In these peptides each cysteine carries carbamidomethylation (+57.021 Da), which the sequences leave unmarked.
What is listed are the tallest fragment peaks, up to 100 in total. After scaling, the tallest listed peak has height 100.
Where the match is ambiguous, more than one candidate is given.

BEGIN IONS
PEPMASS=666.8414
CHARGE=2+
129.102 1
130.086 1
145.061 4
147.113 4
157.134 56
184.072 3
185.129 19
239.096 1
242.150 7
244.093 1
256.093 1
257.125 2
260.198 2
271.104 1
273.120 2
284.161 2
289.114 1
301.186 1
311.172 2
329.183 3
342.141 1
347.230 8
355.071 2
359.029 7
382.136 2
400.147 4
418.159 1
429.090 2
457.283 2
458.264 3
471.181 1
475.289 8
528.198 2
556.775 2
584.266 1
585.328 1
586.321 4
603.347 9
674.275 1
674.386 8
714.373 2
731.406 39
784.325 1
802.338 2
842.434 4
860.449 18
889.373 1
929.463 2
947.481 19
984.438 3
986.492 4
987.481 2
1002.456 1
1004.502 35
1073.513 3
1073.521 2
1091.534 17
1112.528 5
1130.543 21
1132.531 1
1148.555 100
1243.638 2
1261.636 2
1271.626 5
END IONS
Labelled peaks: 147.113 [y1 +K], 260.198 [y2 +L], 347.230 [y3 +S], 475.289 [y4 +Q], 603.347 [y5 +Q], 674.386 [y6 +A], 731.406 [y7 +G], 860.449 [y8 +E], 947.481 [y9 +S], 1004.502 [y10 +G], 1091.534 [y11 +S], 1148.555 [y12 +G], 1261.636 [y13 +I], 185.129 [b2 +AI], 242.150 [b3 +G], 329.183 [b4 +S], 129.102 [y1-H2O], 130.086 [y1-NH3], 457.283 [y4-H2O], 458.264 [y4-NH3], 586.321 [y5-NH3], 714.373 [y7-NH3], 842.434 [y8-H2O], 929.463 [y9-H2O], 986.492 [y10-H2O], 987.481 [y10-NH3], 1073.521 [y11-H2O], 1130.543 [y12-H2O], 1243.638 [y13-H2O], 311.172 [b4-H2O], 584.266 [b7-H2O], 157.134 [a2], 301.186 [a4], 145.061 [internal GS], 257.125 [internal QQ], 289.114 [internal GSGS]
Proposed peptide: AIGSGSEGAQQSLK
Estimated confidence: 99%
PTMs: none | Chemical formula: C54H93N17O22 | Cleavages seen: 13 of 13 | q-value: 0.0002 | Observed mass: 1331.668 Da | Order not shown by the fragments: none

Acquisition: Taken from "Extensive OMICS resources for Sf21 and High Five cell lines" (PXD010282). Organisms in this study: Spodoptera frugiperda and Trichoplusia ni. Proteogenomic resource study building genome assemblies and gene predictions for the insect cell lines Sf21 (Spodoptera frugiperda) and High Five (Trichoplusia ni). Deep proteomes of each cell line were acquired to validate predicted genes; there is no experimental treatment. The sample: strain: High Five; material: cells; extract: tryptic peptides, high pH reversed-phase prefractionated; method: MaxQuant Andromeda peak list, HCD FTMS. Digestion was done with trypsin. Multiply charged fragments may be listed at their singly charged m/z, since the data were charge-deconvoluted.